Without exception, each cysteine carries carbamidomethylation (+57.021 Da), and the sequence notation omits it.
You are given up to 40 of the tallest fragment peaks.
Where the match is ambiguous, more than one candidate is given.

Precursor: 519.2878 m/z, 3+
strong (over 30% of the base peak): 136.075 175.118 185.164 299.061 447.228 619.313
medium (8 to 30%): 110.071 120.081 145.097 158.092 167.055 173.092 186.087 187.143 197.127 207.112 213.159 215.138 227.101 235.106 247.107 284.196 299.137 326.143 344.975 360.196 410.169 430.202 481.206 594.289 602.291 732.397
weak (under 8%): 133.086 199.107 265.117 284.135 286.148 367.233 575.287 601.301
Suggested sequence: LVAYYTLITASGQR, 0.99
Mass error: +0.6 ppm
Intensity explained: 75%
Cleavages seen: 7 of 13
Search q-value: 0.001
Protein: Complement C3 (C3, A0A6I9IV73)
Location: 532-545
Precursor neutral mass: 1554.842 Da
Order taken from the database: L1-V2, Y4-L7, T9-A10, G12-Q13
Ion assignments:
* 175.118 = y1
* 360.196 = y3
* 447.228 = y4
* 619.313 = y6
* 732.397 = y7
* 213.159 = b2
* 284.196 = b3
* 158.092 = y1-NH3
* 286.148 = y2-NH3
* 430.202 = y4-NH3
* 601.301 = y6-H2O
* 602.291 = y6-NH3
* 185.164 = a2
* 145.097 = TA-CO internal
* 173.092 = TA internal
* 186.087 = GQ internal
* 187.143 = TL-CO internal
* 197.127 = TL-H2O internal
* 207.112 = AY-CO internal
* 215.138 = TL internal
* 235.106 = AY internal
* 247.107 = YT-H2O internal
* 265.117 = YT internal
* 136.075 = imm(Y)

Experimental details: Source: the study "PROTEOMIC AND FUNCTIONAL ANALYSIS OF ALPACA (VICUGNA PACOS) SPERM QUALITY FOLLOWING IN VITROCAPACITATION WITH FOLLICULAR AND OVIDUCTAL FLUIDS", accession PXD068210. Species sampled: Vicugna pacos. Experimental condition: material: follicular fluid; time: preovulatory (7-9 mm follicles). Digestion protease: trypsin. The instrument in this experiment was Q Exactive; ions were fragmented by HCD.